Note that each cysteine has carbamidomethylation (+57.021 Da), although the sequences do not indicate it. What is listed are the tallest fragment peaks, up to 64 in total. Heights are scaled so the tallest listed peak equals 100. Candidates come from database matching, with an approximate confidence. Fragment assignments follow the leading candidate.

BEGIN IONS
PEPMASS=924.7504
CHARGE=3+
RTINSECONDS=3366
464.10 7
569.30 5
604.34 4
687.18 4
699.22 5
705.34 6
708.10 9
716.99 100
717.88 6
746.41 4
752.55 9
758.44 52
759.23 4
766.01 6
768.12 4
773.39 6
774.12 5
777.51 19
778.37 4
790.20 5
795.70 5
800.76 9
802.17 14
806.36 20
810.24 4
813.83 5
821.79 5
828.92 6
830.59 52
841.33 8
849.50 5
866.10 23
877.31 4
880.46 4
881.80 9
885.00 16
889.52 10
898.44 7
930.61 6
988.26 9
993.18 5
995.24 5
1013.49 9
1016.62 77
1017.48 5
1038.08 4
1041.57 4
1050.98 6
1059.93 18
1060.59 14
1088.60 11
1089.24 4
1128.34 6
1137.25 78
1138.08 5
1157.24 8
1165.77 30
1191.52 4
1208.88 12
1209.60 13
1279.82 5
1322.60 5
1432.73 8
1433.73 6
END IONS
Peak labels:
* 1013.49 = y_9
* 604.34 = y_11^2+
* 1432.73 = y_13
* 716.99 = y_13^2+
* 773.39 = y_14^2+
* 802.17 = y_15^2+
* 830.59 = y_16^2+
* 866.10 = y_17^2+
* 930.61 = y_18^2+
* 988.26 = y_19^2+
* 1016.62 = y_20^2+
* 1088.60 = y_22^2+
* 1137.25 = y_23^2+
* 758.44 = y_23^3+
* 1165.77 = y_24^2+
* 777.51 = y_24^3+
* 1208.88 = y_25^2+
* 806.36 = y_25^3+
* 881.80 = y_27^3+
* 880.46 = b_19^2+
* 1059.93 = y_21^2+ or b_23^2+
* 1433.73 = y_13 isotope
ID: EPESGPGSGDEAGGLPQGHSGTLMMAFR
Chance of being right: 99%
Elemental formula: C115H178N34O42S2; Monoisotopic mass: 2771.2279 Da; Error: +0.5 ppm; Share of listed intensity explained: 69%; Bonds covered: 15 of 27; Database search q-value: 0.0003; From protein: IQ motif and SEC7 domain-containing protein 3 (Iqsec3, Q3TES0); Protein positions: 454-481; Taxon: Mus musculus; Precursor neutral mass: 2771.229 Da; Residues the ladder does not order: P2-E3, G7-S8, P16-Q17, G18-H19, S20-R28

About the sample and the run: Species in the dataset: Mus musculus and Rattus norvegicus. Recorded for this sample: method: Orbitrap Elite, nanoLC-MS/MS, CID top-10, positive; genotype: Noelin-1 knockout; treatment: affinity purification with anti-Noelin-1 serum. Cleaved with trypsin. Fragmentation was carried out by CID. Fragment tolerance: 0.5 m/z.